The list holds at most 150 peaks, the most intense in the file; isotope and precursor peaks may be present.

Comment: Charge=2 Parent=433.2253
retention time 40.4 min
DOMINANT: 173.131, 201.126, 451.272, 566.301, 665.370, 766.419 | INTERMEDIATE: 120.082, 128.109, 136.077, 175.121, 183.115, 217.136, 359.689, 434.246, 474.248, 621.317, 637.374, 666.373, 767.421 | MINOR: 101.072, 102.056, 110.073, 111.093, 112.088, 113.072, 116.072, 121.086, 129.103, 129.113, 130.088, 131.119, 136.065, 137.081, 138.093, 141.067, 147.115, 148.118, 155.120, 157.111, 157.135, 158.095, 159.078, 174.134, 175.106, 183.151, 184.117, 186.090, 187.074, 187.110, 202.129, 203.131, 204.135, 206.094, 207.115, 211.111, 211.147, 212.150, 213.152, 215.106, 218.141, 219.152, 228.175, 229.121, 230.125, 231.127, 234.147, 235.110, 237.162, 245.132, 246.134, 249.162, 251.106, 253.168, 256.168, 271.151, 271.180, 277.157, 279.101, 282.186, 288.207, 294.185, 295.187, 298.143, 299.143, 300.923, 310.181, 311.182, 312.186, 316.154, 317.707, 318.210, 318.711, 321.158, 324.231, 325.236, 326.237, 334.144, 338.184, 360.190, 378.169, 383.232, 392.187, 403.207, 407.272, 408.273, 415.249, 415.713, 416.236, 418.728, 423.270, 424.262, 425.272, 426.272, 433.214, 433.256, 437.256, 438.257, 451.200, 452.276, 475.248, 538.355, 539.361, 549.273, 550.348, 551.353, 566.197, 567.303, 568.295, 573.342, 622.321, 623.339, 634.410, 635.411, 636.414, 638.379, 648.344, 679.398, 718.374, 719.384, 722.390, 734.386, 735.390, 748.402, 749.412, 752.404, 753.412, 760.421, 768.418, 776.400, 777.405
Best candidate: FPFAGNGR
Confidence: firm, 98%
Calculated mass: 864.4242 Da | Intensity explained: 17% | Precursor neutral mass: 864.436 Da
Fragment annotation: [(112.088, "imm. R-NH3"), (120.082, "imm. F"), (121.086, "imm. F isotope"), (157.111, "y1-H2O"), (158.095, "y1-NH3"), (175.121, "y1"), (217.136, "a2"), (218.141, "a2 isotope"), (245.132, "b2"), (246.134, "b2 isotope"), (359.689, "y7 2+"), (360.190, "y7 2+ isotope"), (403.207, "y4"), (474.248, "y5"), (475.248, "y5 isotope"), (621.317, "y6"), (622.321, "y6 isotope"), (718.374, "y7"), (719.384, "y7 isotope")]

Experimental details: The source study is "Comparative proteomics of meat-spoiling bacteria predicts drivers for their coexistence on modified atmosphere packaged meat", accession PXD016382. The protease here was trypsin. Precursors were fragmented using HCD; instrument: Q Exactive HF-X.